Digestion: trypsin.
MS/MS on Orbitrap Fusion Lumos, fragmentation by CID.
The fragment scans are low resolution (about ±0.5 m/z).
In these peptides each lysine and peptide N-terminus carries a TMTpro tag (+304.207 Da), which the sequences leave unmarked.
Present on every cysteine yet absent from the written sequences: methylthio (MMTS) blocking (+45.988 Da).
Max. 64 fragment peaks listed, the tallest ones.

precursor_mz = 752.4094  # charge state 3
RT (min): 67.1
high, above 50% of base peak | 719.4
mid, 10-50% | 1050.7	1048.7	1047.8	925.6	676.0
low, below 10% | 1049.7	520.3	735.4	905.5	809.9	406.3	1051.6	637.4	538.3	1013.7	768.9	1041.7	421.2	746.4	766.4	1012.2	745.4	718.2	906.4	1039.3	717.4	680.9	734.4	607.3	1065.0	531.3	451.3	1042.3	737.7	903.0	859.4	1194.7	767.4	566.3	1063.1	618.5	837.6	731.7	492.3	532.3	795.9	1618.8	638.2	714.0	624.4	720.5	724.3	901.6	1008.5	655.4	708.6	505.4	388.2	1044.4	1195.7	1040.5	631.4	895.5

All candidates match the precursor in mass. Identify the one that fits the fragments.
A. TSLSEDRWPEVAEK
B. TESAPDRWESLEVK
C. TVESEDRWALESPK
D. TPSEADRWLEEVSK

Selected: D, TPSEADRWLEEVSK.

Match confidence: 0.99
Assignments: 406.3 (b1) | 451.3 (y1) | 520.3 (y2-H2O) | 531.3 (b7^2) | 538.3 (y2) | 637.4 (y3) | 638.2 (y3 iso1) | 676.0 (y8^2) | 680.9 (b9^2) | 719.4 (b4) | 720.5 (b4 iso1) | 745.4 (b10^2) | 746.4 (precursor-H2O^3) | 766.4 (y4) | 767.4 (y4 iso1) | 768.9 (y10^2) | 809.9 (b11^2) | 903.0 (b13^2) | 905.5 (b6) | 906.4 (b6 iso1) | 925.6 (y13^2) | 1194.7 (y7) | 1195.7 (y7 iso1) | 1618.8 (b11)